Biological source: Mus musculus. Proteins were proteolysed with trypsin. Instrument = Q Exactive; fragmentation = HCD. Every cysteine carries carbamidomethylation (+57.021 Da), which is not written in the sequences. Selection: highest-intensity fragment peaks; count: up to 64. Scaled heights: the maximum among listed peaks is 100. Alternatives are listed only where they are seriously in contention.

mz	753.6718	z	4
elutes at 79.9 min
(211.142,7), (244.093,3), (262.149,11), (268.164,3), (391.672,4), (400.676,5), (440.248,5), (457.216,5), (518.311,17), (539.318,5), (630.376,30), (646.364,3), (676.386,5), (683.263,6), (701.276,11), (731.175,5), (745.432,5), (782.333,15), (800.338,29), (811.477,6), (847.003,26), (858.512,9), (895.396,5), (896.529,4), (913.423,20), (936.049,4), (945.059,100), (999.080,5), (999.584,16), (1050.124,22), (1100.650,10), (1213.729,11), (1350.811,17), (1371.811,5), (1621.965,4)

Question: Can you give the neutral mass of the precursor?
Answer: With 1.00728 as the proton mass, (m/z − 1.00728) × 4 = 3010.658 Da.

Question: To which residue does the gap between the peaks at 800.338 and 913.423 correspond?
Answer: A residue mass of 113.084, that of leucine or isoleucine (L/I), matches the observed gap of 113.085.

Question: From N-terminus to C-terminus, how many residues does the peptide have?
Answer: Length: 27 residues.

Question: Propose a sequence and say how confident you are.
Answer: QDAPSDSVLPIPVATAVHLK(gg)LVQPFVR
Confidence: 99%
Also possible: none in contention

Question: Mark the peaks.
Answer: y4 = 518.311, y5 = 646.364, y6 = 745.432, y7 = 858.512, y8 = 1100.650, y9 = 1213.729, y10 = 1350.811, y13 = 1621.965, y13++ = 811.477, y14++ = 847.003, y15++ = 896.529, y16++ = 945.059, y16+++ = 630.376, y18++ = 1050.124, b2 = 244.093, b7 = 701.276, b8 = 800.338, b9 = 913.423, y16-H2O++ = 936.049, b7-H2O = 683.263, b8-H2O = 782.333, int LP = 211.142, int PVA = 268.164, int PVATA = 440.248, int PVATAV = 539.318

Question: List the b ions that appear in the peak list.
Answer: b2, b7, b8 and b9.